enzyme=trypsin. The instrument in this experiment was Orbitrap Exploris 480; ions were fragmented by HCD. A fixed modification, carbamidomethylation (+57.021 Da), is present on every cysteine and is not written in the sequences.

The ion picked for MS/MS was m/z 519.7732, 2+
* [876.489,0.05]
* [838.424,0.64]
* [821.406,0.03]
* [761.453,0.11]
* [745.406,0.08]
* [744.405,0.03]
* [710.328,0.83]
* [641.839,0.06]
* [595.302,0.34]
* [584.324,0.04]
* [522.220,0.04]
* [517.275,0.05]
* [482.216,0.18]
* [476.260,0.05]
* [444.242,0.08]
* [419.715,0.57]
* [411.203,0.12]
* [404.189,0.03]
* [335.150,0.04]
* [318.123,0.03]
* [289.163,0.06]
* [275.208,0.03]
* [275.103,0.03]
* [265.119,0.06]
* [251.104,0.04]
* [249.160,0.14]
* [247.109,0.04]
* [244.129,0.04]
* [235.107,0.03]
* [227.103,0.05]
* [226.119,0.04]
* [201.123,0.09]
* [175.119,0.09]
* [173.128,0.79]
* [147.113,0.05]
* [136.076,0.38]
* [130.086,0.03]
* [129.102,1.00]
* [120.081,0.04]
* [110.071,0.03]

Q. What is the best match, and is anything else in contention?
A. SIKDIFCR - 0.99

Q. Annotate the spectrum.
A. imm(F) at 120.081, a2 at 173.128, y1 at 175.119, b2 at 201.123, int KD at 244.129, y2-NH3 at 318.123, y2 at 335.150, y6-NH3++ at 411.203, y6++ at 419.715, b4 at 444.242, y7++ at 476.260, y3 at 482.216, y4 at 595.302, y5 at 710.328, y6-NH3 at 821.406, y6 at 838.424